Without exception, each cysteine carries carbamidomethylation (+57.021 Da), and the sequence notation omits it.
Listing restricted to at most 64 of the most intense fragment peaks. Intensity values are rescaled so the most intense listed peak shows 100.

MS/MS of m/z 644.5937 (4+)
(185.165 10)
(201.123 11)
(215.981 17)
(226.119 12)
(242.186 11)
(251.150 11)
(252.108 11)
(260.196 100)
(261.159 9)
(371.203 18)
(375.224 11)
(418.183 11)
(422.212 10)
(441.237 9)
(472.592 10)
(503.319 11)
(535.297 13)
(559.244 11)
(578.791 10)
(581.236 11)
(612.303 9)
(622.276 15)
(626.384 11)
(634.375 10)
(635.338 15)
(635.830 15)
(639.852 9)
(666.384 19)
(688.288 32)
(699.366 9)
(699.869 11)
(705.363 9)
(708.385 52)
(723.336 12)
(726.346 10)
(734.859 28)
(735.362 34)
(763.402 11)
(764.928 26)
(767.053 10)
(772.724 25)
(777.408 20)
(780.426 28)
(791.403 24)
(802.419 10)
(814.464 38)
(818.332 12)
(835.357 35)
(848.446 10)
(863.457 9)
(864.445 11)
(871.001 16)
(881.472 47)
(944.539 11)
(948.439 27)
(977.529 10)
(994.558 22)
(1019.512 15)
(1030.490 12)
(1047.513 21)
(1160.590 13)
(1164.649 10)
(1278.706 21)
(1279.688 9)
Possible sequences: {"SDKNNEFIVIHNGIITNYKDLK": "99%"}
Chemical formula: C115H183N31O36 | Theoretical neutral mass: 2574.3442 Da | Mass error: +0.6 ppm | Explained intensity: 76% | Source protein: Glutamine--fructose-6-phosphate aminotransferase [isomerizing] 1 (Gfpt1, P47856) | Taxon: Mus musculus
Peak annotations:
- 260.196: y_2
- 375.224: y_3
- 503.319: y_4
- 666.384: y_5
- 780.426: y_6
- 881.472: y_7
- 441.237: y_7^2
- 994.558: y_8
- 1164.649: y_10
- 1278.706: y_11
- 639.852: y_11^2
- 708.385: y_12^2
- 472.592: y_12^3
- 764.928: y_13^2
- 814.464: y_14^2
- 871.001: y_15^2
- 944.539: y_16^2
- 559.244: b_5
- 688.288: b_6
- 835.357: b_7
- 418.183: b_7^2
- 948.439: b_8
- 1047.513: b_9
- 1160.590: b_10
- 734.859: b_13^2
- 791.403: b_14^2
- 772.724: b_20^3
- 242.186: y_2-18
- 763.402: y_6-17
- 863.457: y_7-18
- 864.445: y_7-17
- 977.529: y_8-17
- 699.869: y_12-17^2
- 818.332: b_7-17
- 1030.490: b_9-17
- 726.346: b_13-17^2
- 1019.512: a_9
- 251.150: internal-IH
- 252.108: internal-HN
- 261.159: internal-FI
- 422.212: internal-IHNG
- 735.362: b_13^2 13C

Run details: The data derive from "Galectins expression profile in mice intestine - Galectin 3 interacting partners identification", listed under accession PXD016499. Sample source (organism): Mus musculus. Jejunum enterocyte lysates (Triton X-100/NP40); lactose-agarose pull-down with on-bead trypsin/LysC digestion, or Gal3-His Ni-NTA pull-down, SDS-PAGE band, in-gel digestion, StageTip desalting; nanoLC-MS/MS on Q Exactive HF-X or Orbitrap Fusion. The sample: strain: C57BL/6; material: jejunum enterocytes. Protease for the digest: trypsin. Fragmentation type: HCD.